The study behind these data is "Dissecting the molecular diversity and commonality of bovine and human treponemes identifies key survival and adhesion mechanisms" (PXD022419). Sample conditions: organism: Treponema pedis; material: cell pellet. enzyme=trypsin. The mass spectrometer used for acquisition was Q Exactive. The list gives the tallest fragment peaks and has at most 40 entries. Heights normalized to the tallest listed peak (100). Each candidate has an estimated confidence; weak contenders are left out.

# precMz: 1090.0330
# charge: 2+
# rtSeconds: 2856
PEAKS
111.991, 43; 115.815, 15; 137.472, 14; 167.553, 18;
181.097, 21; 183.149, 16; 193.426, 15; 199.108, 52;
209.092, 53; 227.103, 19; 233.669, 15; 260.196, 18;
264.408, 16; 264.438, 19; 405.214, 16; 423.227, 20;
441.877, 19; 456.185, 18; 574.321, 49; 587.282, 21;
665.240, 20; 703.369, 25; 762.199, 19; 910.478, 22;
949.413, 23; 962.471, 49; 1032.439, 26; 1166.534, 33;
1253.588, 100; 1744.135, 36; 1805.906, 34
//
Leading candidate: EPITGGSGNISGFSATEAENLK (0.90)
Modified residues: none | Molecular formula: C92H147N25O36 | Bonds covered: 6 of 21 | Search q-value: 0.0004 | From protein: Protein translocase subunit SecD (secD, S5ZWP1) | Neutral mass: 2178.051 Da | Order taken from the database: E1-P2, I3-I10, S11-F13, S14-T16, A18-N20, L21-K22
Fragment assignments:
199.108 a2
209.092 b2-18
227.103 b2
260.196 y2
405.214 internal ISGF
423.227 b4-18
574.321 y5
703.369 y6
962.471 y9
1253.588 y12